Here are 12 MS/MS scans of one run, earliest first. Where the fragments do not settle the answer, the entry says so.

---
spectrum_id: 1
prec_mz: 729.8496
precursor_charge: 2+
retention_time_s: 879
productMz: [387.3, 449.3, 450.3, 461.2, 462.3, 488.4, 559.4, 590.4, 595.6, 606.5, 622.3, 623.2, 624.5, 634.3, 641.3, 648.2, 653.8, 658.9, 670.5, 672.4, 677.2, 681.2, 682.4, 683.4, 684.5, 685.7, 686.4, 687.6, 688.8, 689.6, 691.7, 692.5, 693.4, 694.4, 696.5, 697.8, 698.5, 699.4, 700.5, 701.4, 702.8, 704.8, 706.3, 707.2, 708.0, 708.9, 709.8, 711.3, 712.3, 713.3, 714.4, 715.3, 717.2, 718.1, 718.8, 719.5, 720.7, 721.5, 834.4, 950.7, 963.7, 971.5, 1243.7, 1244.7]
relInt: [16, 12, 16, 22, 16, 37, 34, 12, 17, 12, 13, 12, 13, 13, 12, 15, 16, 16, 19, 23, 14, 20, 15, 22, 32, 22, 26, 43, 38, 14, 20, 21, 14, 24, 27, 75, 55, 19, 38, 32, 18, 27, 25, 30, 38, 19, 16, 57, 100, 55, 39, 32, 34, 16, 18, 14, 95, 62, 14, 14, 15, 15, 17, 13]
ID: SKC[+47.9847]EEM[+15.9949]KATVIR
ID confidence: highly likely
Monoisotopic mass: 1457.6854 Da
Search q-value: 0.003
Fragment matches: 387.3 y3, 488.4 y4, 559.4 y5, 687.6 y6, 834.4 y7, 963.7 y8, 1243.7 y10, 686.4 y11^2+, 971.5 b8, 670.5 y6-NH3, 720.7 parent-H2O^2+, 1244.7 y10 M+1

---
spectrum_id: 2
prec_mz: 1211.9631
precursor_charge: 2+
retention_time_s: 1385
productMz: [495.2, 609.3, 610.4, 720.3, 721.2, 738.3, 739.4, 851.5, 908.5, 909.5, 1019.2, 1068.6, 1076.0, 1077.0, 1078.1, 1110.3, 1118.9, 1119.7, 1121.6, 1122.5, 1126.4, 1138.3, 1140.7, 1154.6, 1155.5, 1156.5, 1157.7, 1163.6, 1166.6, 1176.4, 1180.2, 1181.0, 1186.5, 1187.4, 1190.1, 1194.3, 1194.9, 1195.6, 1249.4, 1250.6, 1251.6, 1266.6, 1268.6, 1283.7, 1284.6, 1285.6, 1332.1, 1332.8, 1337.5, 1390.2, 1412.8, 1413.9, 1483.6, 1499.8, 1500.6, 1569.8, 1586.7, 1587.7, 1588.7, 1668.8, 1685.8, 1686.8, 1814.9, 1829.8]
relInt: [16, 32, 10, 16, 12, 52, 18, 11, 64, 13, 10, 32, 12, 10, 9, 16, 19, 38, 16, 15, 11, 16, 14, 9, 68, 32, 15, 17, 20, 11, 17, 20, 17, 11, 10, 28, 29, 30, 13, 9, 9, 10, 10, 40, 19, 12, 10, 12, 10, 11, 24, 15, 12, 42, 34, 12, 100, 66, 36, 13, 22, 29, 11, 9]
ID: VSSC[+57.0215]C[+57.0215]GSVSSEQSC[+57.0215]GLENC[+57.0215]C[+57.0215]R
ID confidence: almost certain
Monoisotopic mass: 2421.9076 Da
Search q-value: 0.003
Fragment matches: 495.2 y3, 609.3 y4, 851.5 y6, 908.5 y7, 1068.6 y8, 1155.5 y9, 1283.7 y10, 1412.8 y11, 1499.8 y12, 1586.7 y13, 1829.8 y16, 1268.6 b12, 1814.9 b17, 720.3 b7-H2O or y5-H2O, 738.3 b7 or y5, 1668.8 b16-NH3 or y14-NH3, 1685.8 y14 or b16, 610.4 y4 M+1, 909.5 y7 M+1, 1156.5 y9 M+1, 1284.6 y10 M+1, 1413.9 y11 M+1, 1500.6 y12 M+1, 1587.7 y13 M+1

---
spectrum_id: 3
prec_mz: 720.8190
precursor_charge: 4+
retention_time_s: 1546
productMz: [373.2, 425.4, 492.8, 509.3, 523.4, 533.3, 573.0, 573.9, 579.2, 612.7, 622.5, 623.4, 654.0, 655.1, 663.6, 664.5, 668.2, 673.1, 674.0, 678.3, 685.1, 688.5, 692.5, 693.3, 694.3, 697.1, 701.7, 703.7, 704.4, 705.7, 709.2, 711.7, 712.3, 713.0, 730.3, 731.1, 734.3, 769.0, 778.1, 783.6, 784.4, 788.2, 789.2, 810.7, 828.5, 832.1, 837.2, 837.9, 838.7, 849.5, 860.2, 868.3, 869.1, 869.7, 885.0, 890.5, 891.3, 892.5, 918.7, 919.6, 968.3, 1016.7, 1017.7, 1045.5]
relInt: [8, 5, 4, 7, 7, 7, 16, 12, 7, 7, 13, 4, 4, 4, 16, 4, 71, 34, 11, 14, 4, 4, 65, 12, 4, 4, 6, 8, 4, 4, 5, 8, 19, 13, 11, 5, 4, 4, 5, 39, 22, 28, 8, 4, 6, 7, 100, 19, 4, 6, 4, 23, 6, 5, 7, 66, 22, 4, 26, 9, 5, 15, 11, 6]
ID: DPC[+57.0215]C[+57.0215]C[+57.0215]RPVTC[+57.0215]Q[+0.9840]TTVC[+57.0215]RPVTC[+57.0215]VPR
ID confidence: highly likely
Monoisotopic mass: 2879.2428 Da
Fragment matches: 828.5 y7, 622.5 y10^2+, 673.1 y11^2+, 788.2 y13^2+, 868.3 y14^2+, 918.7 y15^2+, 1016.7 y17^2+, 678.3 y17^3+, 730.3 y18^3+, 783.6 y19^3+, 837.2 y20^3+, 890.5 y21^3+, 373.2 b3, 533.3 b4, 1045.5 b8, 769.0 b12^2+, 784.4 b19^3+

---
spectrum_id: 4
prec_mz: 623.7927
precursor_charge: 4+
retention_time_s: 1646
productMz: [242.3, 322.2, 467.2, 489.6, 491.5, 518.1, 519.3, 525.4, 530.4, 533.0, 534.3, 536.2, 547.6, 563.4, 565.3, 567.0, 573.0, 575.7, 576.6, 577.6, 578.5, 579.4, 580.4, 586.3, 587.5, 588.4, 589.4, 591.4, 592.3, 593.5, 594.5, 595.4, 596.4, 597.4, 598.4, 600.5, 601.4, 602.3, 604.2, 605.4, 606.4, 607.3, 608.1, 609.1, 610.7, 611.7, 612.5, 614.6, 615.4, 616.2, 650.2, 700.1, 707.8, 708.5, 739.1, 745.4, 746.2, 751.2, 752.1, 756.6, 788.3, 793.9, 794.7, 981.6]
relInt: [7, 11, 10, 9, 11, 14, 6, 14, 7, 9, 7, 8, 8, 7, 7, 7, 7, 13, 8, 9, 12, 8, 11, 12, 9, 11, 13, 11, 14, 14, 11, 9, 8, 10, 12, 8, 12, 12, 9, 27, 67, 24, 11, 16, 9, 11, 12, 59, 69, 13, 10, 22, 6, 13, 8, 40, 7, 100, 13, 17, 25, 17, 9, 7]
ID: IQEASHSQ[+0.9840]VLTM[+15.9949]TPDYQSHFR
ID confidence: about even
Close rivals: IQ[+0.9840]EASHSQVLTM[+15.9949]TPDYQSHFR [less likely]
The site of the modification is ambiguous.
Fragment matches, assuming the first: 322.2 y2, 525.4 y8^2+, 700.1 y11^2+, 756.6 y12^2+, 751.2 y19^3+, 793.9 y20^3+, 242.3 b2, 981.6 b9, 491.5 b9^2+, 598.4 b11^2+

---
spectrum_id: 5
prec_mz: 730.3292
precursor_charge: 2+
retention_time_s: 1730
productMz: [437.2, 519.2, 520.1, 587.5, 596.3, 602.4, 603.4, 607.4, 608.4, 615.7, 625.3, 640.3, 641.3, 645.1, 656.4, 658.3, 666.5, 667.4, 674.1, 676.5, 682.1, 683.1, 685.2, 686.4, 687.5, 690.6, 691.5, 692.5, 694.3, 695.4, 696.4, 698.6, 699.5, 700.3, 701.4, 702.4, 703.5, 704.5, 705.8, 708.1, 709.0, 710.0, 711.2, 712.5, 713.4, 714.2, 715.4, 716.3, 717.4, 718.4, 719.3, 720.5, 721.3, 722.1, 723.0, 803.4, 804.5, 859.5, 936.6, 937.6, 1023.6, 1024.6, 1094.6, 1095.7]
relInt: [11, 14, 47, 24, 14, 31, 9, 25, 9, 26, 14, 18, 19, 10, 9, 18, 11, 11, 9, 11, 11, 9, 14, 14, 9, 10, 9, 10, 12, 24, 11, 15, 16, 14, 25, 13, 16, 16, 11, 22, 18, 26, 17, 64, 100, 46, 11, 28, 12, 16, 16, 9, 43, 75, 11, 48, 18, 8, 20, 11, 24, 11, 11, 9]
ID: [+42.0106]-C[+57.0215]YASGGSQPLSYK
ID confidence: less likely
Fragment matches: 607.4 y5, 936.6 y9, 1023.6 y10, 1094.6 y11, 437.2 b3, 721.3 parent-H2O^2+, 608.4 y5 M+1, 937.6 y9 M+1, 1024.6 y10 M+1, 1095.7 y11 M+1

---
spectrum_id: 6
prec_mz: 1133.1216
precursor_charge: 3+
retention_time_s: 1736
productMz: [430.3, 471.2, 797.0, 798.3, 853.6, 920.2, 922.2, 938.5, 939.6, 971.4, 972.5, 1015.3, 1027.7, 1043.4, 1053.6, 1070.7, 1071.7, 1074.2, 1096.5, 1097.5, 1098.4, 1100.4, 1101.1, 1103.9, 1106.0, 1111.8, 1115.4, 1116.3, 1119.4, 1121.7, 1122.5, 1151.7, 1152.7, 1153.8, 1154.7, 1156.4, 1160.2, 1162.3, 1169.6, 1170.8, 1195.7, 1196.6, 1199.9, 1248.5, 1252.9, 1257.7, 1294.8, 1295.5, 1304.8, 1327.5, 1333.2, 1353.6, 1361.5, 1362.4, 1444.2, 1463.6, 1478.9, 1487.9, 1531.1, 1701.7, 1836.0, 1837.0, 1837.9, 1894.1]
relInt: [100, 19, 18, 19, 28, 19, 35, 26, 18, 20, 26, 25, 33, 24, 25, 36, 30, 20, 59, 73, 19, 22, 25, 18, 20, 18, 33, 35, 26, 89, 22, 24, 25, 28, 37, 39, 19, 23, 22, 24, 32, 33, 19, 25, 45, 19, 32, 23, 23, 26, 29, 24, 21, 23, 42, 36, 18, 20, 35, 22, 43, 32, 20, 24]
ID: VSC[+47.9847]HTTC[+57.0215]YRPAC[+57.0215]VISTC[+57.0215]PRPVC[+57.0215]C[+57.0215]ASSC[+57.0215]C[+57.0215]
ID confidence: less likely
Fragment matches: 1100.4 y9, 1353.6 y11, 1701.7 y14, 1121.7 y19^2+, 1199.9 y20^2+, 1361.5 y22^2+, 1531.1 y25^2+, 1156.4 b9, 1327.5 b22^2+

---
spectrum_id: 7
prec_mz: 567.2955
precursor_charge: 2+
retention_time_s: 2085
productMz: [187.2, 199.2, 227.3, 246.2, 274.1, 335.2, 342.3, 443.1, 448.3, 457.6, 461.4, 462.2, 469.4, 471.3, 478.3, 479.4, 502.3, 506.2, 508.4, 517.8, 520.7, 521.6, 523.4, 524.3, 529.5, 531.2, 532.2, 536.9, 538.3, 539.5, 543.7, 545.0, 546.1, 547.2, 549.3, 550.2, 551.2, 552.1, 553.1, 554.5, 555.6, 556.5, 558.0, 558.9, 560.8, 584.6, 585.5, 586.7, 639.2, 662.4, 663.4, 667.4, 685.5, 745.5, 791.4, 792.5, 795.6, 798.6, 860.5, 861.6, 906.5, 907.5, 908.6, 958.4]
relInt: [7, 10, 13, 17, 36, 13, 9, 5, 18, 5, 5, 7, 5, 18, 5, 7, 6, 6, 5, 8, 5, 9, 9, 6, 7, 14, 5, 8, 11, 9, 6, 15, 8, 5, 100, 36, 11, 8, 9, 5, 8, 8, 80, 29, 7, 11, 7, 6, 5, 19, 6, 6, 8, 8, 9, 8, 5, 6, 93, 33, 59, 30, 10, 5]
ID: ILDELTLC[+57.0215]R with an M+1 precursor
ID confidence: highly likely
Monoisotopic mass: 1131.5958 Da
Fragment matches: 335.2 y2, 448.3 y3, 549.3 y4, 662.4 y5, 791.4 y6, 906.5 y7, 227.3 b2, 342.3 b3, 471.3 b4, 685.5 b6, 798.6 b7, 531.2 y4-H2O, 667.4 b6-H2O, 199.2 a2, 558.0 parent-H2O^2+, 550.2 y4 M+1, 663.4 y5 M+1, 907.5 y7 M+1

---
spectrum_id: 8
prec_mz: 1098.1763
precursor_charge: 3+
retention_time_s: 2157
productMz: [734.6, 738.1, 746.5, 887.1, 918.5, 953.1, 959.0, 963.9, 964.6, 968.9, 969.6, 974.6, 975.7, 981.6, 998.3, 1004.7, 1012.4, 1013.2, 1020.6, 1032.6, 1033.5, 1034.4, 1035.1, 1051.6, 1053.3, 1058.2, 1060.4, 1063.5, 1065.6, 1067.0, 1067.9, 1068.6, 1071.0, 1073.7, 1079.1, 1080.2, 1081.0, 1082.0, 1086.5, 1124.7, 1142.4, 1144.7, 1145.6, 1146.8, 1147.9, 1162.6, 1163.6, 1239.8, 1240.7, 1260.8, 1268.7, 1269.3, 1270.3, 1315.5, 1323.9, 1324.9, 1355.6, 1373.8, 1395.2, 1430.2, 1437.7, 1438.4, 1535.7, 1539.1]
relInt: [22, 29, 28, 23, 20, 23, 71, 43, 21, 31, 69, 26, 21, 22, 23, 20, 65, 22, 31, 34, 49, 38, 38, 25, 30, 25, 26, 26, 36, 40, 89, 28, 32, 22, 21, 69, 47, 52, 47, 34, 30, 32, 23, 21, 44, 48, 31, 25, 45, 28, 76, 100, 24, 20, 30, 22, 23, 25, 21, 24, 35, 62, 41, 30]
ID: QEC[+57.0215]PLQGNAC[+57.0215]PVTAYQHSFQVENQELSR with an M+2 precursor
ID confidence: about even
Close rivals: QEC[+57.0215]PLQGN[+0.9840]AC[+57.0215]PVTAYQHSFQVENQELSR with an M+1 precursor [less likely]
A deamidated peptide is hard to tell from a heavier isotope of the unmodified one.
Fragment matches, assuming the first: 746.5 y6, 974.6 y8, 918.5 y15^2+, 968.9 y16^2+, 1067.0 y18^2+, 1239.8 y21^2+, 998.3 b9

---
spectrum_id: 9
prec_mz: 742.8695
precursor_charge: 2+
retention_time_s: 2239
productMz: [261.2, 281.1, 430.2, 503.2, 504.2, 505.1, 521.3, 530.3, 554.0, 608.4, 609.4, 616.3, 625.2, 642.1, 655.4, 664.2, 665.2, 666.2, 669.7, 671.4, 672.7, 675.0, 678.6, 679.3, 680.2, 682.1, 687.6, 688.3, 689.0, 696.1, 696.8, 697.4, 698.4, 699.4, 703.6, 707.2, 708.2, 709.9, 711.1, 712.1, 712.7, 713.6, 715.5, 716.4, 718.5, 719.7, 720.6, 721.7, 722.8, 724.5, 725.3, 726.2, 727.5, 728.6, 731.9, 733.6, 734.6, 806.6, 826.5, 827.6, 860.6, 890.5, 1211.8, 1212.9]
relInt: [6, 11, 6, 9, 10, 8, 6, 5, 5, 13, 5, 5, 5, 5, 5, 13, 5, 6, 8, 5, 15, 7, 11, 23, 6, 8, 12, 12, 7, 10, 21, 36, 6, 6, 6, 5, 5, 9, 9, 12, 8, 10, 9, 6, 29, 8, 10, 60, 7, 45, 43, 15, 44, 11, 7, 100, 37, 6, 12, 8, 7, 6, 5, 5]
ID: C[+57.0215]LNN[+0.9840]RFASFINK
ID confidence: about even
Close rivals: C[+57.0215]LN[+0.9840]NRFASFINK [less likely]; C[+57.0215]LNNR[+0.9840]FASFINK [less likely]
The site of the modification is ambiguous.
Fragment matches, assuming the first: 261.2 y2, 521.3 y4, 608.4 y5, 679.3 y6, 826.5 y7, 1211.8 y10, 503.2 b4, 504.2 y4-NH3, 733.6 parent-H2O^2+, 609.4 y5 M+1, 680.2 y6 M+1, 827.6 y7 M+1

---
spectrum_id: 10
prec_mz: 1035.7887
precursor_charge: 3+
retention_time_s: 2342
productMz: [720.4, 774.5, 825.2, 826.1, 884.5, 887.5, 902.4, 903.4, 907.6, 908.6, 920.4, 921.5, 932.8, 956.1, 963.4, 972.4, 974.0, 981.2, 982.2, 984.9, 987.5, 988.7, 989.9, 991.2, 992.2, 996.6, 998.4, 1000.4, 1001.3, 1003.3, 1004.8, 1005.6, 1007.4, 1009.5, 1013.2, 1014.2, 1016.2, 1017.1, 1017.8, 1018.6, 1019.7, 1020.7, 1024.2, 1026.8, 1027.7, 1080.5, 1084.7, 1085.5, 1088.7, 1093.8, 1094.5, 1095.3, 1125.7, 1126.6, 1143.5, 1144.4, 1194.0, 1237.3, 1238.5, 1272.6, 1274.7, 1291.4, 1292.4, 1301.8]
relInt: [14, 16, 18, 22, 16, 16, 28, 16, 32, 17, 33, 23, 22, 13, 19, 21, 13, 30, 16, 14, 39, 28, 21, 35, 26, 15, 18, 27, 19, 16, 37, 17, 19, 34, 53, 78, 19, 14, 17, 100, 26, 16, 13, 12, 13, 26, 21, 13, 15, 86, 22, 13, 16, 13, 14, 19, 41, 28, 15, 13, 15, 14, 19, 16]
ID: SKC[+47.9847]HESTVC[+57.0215]PDYQSYFHTIEELQQK
ID confidence: more likely than not
Fragment matches: 774.5 y6, 887.5 y7, 1125.7 y9, 1272.6 y10, 826.1 y13^2+, 907.6 y14^2+, 1093.8 y17^2+, 1194.0 y19^2+, 1237.3 y20^2+, 1301.8 y21^2+, 720.4 b6, 920.4 b8, 1080.5 b9, 1292.4 b11, 991.2 b16^2+, 987.5 b24^3+, 921.5 b8 M+1, 1126.6 y9 M+1

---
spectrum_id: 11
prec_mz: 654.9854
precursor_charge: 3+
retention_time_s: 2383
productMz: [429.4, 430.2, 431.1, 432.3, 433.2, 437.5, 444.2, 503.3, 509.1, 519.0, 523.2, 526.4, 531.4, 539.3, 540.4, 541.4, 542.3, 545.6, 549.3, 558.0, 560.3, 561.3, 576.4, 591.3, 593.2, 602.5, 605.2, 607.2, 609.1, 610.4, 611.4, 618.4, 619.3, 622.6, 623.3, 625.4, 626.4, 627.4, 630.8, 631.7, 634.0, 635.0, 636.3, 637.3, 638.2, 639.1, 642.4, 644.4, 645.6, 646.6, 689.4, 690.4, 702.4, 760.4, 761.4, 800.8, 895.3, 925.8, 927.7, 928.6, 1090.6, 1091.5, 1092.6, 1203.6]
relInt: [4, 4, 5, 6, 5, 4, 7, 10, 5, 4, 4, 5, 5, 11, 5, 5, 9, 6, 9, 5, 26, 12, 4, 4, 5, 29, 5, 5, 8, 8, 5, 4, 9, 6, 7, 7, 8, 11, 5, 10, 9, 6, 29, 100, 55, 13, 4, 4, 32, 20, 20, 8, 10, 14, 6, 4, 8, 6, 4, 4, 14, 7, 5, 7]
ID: IN[+0.9840]GDGQEVLYLAEGDNVR
ID confidence: more likely than not
Close rivals: INGDGQ[+0.9840]EVLYLAEGDNVR [less likely]
The site of the modification is ambiguous.
Fragment matches, assuming the first: 503.3 y4, 560.3 y5, 689.4 y6, 760.4 y7, 519.0 y9^2+, 1090.6 b10, 1203.6 b11, 602.5 b11^2+, 702.4 b13^2+, 542.3 y5-H2O, 561.3 y5 M+1, 690.4 y6 M+1, 761.4 y7 M+1, 1091.5 b10 M+1

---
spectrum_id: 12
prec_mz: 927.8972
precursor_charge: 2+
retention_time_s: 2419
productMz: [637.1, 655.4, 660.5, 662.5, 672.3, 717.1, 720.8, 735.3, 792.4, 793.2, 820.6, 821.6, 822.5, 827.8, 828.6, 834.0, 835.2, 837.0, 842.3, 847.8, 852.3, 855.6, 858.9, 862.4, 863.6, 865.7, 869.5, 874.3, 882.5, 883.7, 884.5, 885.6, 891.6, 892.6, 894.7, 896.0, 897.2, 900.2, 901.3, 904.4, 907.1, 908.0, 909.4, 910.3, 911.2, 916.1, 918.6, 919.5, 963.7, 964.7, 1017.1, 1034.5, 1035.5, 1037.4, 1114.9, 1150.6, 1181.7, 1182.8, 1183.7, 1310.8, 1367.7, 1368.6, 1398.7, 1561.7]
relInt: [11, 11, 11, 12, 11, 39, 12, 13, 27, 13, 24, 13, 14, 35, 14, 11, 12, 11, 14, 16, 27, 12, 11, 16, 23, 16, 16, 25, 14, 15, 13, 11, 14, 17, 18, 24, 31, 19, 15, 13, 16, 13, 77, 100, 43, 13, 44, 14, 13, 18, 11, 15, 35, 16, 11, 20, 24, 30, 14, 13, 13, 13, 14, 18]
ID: SLAC[+57.0215]LC[+57.0215]LYC[+47.9847]HEYFK
ID confidence: highly likely
Monoisotopic mass: 1853.7787 Da
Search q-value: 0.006
Fragment matches: 874.3 y6, 1037.4 y7, 1150.6 y8, 792.4 y11^2+, 827.8 y12^2+, 1398.7 b11, 1561.7 b12, 918.6 parent-H2O^2+

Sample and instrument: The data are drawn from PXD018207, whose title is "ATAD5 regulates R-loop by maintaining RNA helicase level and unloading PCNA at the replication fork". The sample is from Homo sapiens. Sample details: strain: HEK293T; material: nuclear extract; extract: Strep-Tactin pull-down. Enzyme: trypsin. MS2 spectra: CID, acquired on Orbitrap Fusion Lumos. Fragment tolerance: 0.5 m/z.